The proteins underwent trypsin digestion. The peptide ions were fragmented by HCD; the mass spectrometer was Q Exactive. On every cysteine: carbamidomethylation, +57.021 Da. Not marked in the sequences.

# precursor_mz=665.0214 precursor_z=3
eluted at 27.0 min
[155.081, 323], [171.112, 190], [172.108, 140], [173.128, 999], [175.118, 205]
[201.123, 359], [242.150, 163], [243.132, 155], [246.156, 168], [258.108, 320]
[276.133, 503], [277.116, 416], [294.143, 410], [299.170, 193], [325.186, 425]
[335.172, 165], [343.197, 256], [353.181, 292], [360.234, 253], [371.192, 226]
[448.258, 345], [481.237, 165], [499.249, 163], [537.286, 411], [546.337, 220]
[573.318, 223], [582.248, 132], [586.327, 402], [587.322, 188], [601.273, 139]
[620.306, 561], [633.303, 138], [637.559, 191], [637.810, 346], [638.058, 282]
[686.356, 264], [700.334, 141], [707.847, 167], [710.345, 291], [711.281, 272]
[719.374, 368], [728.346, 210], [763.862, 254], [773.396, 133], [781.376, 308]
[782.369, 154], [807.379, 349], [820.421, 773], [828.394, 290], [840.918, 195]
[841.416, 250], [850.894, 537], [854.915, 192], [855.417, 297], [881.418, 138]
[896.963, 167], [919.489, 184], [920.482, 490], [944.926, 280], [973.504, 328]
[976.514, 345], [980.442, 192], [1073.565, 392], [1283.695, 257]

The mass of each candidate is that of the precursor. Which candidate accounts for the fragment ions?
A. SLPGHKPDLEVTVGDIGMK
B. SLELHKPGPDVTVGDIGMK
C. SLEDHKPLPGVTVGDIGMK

C

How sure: 99%
Marked peaks: 173.128 a2+, 820.421 y8+, 620.306 y6+, 920.482 b8+, 537.286 y11++, 1073.565 y11+, 719.374 y7+, 201.123 b2+, 448.258 y4+, 976.514 y10+, 710.345 b6+, 1283.695 y13+, 919.489 y9+, 896.963 y17++, 335.172 y3+, 773.396 b15++, 582.248 b5+